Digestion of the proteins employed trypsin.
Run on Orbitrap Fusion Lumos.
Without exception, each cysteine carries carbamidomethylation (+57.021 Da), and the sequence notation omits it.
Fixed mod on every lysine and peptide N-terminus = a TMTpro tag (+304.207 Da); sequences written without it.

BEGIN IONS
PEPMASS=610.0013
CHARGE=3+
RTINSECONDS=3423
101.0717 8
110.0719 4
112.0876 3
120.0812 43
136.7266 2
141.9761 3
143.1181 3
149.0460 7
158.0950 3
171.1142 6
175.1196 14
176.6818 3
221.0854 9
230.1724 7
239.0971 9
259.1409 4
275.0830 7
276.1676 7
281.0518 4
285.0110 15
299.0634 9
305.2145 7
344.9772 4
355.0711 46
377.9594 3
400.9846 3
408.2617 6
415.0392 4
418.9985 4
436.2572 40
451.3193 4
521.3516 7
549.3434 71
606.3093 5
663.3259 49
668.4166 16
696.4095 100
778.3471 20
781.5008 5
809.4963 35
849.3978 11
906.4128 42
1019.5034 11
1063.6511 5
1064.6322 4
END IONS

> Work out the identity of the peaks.
175.1196 -> y1 +R, 276.1676 -> y2 +T, 606.3093 -> y5 +GCI, 663.3259 -> y6 +G, 778.3471 -> y7 +D, 849.3978 -> y8 +A, 906.4128 -> y9 +G, 1019.5034 -> y10 +L, 436.2572 -> b1 +M, 549.3434 -> b2 +L, 696.4095 -> b3 +F, 809.4963 -> b4 +L, 158.0950 -> y1-NH3, 259.1409 -> y2-NH3, 408.2617 -> a1, 521.3516 -> a2, 668.4166 -> a3, 781.5008 -> a4, 143.1181 -> internal-LG-CO, 171.1142 -> internal-LG, 275.0830 -> internal-GGC, 112.0876 -> imm R-NH3, 120.0812 -> imm F, 305.2145 -> tag ion

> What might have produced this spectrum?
{"MLFLLGADGGCITR": "very strong"}

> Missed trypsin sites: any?
None.

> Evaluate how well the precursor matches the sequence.
Compared with the calculated m/z (609.9975), the error amounts to +6.2 ppm.

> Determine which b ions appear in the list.
b1, b2, b3 and b4.